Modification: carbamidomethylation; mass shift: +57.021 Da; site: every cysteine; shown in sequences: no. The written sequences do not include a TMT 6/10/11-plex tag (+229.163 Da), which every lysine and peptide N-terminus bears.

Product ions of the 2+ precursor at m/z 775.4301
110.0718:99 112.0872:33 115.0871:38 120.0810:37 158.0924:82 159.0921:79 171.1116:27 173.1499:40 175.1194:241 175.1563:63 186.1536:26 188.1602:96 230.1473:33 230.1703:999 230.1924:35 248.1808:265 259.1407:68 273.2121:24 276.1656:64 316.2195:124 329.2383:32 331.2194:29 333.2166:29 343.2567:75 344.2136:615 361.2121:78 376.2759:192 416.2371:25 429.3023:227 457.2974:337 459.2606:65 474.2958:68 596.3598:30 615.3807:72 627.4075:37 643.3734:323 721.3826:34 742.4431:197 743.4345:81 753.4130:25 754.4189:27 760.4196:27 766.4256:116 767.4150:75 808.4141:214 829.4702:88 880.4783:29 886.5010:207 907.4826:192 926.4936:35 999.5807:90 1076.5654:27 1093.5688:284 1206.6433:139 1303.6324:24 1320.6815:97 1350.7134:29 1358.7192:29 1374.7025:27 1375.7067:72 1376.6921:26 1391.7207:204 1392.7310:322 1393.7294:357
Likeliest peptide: NLWVSGLSSTTR - 0.99
Modifications: only the fixed ones | Calculated monoisotopic mass: 1548.8463 Da | Precursor mass error: -0.4 ppm | Bonds covered: 9 of 11 | Organism: Homo sapiens | Order not shown by the fragments: S8-T10
Labelled peaks: {"y1 +R": 175.1194, "y2 +T": 276.1656, "y7": 721.3826, "y8 +S": 808.4141, "y9 +V": 907.4826, "y10 +W": 1093.5688, "y11 +L": 1206.6433, "b1 +N": 344.2136, "b2 +L": 457.2974, "b3 +W": 643.3734, "b4 +V": 742.4431, "b5 +S": 829.4702, "b6 +G": 886.5010, "b7 +L": 999.5807, "y1-NH3": 158.0924, "y2-NH3": 259.1407, "b11-NH3": 1358.7192, "a1": 316.2195, "a2": 429.3023, "a3": 615.3807, "prec-H2O++": 766.4256, "GL internal": 171.1116, "imm. R-NH3": 112.0872, "imm. W": 159.0921, "cleaved tag": 230.1703}

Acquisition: Organism of origin: Homo sapiens. Sample conditions: run type: fraction series; material: synovial tissue; mixed groups: rheumatoid arthritis pools and osteoarthritis pools; extract: high pH reversed-phase peptide fraction. Enzyme: trypsin. Mass spectrometer Q Exactive, fragmentation HCD.